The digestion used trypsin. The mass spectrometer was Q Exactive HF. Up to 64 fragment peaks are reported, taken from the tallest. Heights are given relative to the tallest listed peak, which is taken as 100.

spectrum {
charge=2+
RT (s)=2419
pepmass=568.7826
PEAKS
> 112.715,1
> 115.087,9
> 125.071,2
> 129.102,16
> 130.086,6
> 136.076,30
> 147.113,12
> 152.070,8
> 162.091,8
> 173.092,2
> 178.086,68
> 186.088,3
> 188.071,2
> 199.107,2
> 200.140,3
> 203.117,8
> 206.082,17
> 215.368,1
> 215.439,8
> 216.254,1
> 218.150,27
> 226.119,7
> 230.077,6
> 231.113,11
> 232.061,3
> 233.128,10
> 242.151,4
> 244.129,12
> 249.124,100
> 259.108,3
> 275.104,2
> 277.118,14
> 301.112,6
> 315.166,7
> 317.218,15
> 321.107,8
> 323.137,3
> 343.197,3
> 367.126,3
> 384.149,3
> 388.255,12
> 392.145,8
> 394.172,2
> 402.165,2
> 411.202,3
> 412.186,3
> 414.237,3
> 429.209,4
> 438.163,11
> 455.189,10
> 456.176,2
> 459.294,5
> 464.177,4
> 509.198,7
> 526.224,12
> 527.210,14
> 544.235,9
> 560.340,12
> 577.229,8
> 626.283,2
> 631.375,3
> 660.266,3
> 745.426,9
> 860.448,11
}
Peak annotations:
| m/z | ion |
|---|---|
| 129.102 | y1-H2O |
| 130.086 | y1-NH3 |
| 136.076 | immonium Y |
| 147.113 | y1 |
| 173.092 | int AT |
| 186.088 | int NA |
| 200.140 | y2-H2O |
| 218.150 | y2 |
| 226.119 | int ATA-H2O |
| 230.077 | int DN |
| 242.151 | int AAV |
| 244.129 | int ATA |
| 249.124 | a2 |
| 259.108 | b2-H2O |
| 277.118 | b2 |
| 301.112 | int DNA |
| 315.166 | int ATAA |
| 317.218 | y3 |
| 343.197 | int TAAV |
| 388.255 | y4 |
| 392.145 | b3 |
| 459.294 | y5 |
| 464.177 | int YDNA |
| 560.340 | y6 |
| 577.229 | b5 |
| 631.375 | y7 |
| 660.266 | b6-H2O |
| 745.426 | y8 |
| 860.448 | y9 |
Shortlist:
* (+42.01)-AYDNATAAVAK (85%)
Elemental formula: C49H77N13O18; Matched intensity: 57%; Backbone bonds with an ion: 9 of 10; Measured neutral mass: 1135.551 Da; Order not fixed by the main ion series: A1-Y2